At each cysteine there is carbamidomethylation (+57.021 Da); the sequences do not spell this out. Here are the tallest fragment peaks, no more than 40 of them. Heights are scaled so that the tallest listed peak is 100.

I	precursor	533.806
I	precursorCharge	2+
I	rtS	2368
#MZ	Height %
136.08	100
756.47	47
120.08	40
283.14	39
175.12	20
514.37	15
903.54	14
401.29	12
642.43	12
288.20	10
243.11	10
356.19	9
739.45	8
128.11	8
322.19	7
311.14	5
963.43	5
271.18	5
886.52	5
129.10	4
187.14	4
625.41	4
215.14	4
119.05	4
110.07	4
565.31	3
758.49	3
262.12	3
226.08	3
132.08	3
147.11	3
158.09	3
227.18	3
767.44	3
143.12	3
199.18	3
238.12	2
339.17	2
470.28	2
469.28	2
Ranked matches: {"YFNQLILR": 0.99}
Modified residues: none; Formula: C51H79N13O12; Intensity explained: 84%; From protein: Coiled-coil domain-containing protein 40 (CCDC40, Q4G0X9); Location: 648-655; Protein's organism: Homo sapiens; Residues whose order the peaks leave open: none
Peak annotations:
175.12,y1
288.20,y2
401.29,y3
514.37,y4
642.43,y5
756.47,y6
903.54,y7
311.14,b2
158.09,y1-NH3
271.18,y2-NH3
625.41,y5-NH3
739.45,y6-NH3
886.52,y7-NH3
283.14,a2
199.18,int. LI-CO
227.18,int. LI
243.11,int. NQ
262.12,int. FN
356.19,int. NQL
469.28,int. NQLI
120.08,immonium F
136.08,immonium Y

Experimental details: Organism: Homo sapiens. Sample conditions: material: ejaculated spermatozoa. The peptides come from proteins digested with trypsin. Fragmentation = HCD.